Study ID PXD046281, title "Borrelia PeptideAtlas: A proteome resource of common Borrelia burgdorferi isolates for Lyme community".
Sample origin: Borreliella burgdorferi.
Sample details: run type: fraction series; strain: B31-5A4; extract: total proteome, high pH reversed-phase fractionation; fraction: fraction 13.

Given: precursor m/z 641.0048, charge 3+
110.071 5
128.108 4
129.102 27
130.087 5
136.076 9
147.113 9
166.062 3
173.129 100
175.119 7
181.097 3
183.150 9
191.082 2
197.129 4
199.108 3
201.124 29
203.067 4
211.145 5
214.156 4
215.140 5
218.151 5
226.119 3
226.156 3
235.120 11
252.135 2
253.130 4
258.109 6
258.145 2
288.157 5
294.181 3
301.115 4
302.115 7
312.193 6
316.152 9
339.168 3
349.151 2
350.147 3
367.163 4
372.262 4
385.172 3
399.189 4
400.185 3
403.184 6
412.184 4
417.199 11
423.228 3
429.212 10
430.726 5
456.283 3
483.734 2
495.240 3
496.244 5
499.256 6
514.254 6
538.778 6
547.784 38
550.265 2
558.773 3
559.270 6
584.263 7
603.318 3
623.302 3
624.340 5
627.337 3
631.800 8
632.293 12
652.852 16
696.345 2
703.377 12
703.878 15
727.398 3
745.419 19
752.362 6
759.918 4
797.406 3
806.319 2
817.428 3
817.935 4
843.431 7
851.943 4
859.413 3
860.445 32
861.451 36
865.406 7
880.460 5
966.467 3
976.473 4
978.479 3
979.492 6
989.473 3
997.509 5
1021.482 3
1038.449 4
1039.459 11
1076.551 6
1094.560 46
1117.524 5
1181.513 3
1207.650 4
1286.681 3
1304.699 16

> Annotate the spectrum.
147.113	y1
372.262	y3
745.419	y6
860.445	y7
430.726	y7 2+
997.509	y8
499.256	y8 2+
1094.560	y9
547.784	y9 2+
1207.650	y10
1304.699	y11
652.852	y11 2+
703.377	y12 2+
759.918	y13 2+
817.428	y14 2+
201.124	b2
288.157	b3
403.184	b4
129.102	y1-H2O
130.087	y1-NH3
851.943	y15-H2O 2+
385.172	b4-H2O
173.129	a2
181.097	internal TP-H2O
183.150	internal PI-CO
197.129	internal IT-H2O
199.108	internal TP
203.067	internal SD
211.145	internal PI
215.140	internal IT
226.156	internal PK
235.120	internal PH
294.181	internal ITP-H2O
312.193	internal ITP
316.152	internal ISD
350.147	internal PHN(+0.98)
417.199	internal SDIT
110.071	imm(H)
703.878	y12 2+ isotope
817.935	y14 2+ isotope

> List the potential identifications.
SISDITPIPHN(+0.98)GC(+57.02)RPKK
Estimated confidence: secure

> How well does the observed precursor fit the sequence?
Since the calculated m/z is 641.0035, the error works out to +2.0 ppm.

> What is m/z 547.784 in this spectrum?
The annotation at m/z 547.784 is y9 2+, which stands for the last 9 residues (PHNGCRPKK), charge 2+.

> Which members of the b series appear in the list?
b2, b3 and b4.